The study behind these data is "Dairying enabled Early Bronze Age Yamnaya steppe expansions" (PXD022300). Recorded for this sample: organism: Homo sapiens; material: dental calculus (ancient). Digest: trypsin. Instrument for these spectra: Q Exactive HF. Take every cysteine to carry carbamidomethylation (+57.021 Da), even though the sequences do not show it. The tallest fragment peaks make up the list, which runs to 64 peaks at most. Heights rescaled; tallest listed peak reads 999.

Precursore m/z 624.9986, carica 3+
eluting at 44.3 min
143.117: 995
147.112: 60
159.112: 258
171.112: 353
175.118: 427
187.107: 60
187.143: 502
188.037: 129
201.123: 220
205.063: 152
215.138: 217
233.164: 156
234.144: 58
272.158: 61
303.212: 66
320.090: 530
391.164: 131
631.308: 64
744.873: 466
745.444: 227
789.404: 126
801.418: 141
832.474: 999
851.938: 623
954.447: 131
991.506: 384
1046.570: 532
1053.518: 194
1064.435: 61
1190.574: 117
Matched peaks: 143.117 -> a_2, 171.112 -> b_2, 175.118 -> y_1, 187.143 -> internal IT-CO, 215.138 -> internal IT, 272.158 -> b_3, 303.212 -> y_2, 631.308 -> y_10++, 744.873 -> y_12++, 801.418 -> y_13++, 851.938 -> y_14++, 954.447 -> y_7, 1053.518 -> y_8, 1190.574 -> y_9
Peptide call: GITINIAHVEYQ[Deamidated]TEKR [90%]
Chemical formula: C82H133N23O27; Precursor mass error: -0.1 ppm; Bonds covered: 9 of 15; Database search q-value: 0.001; Neutral mass: 1871.974 Da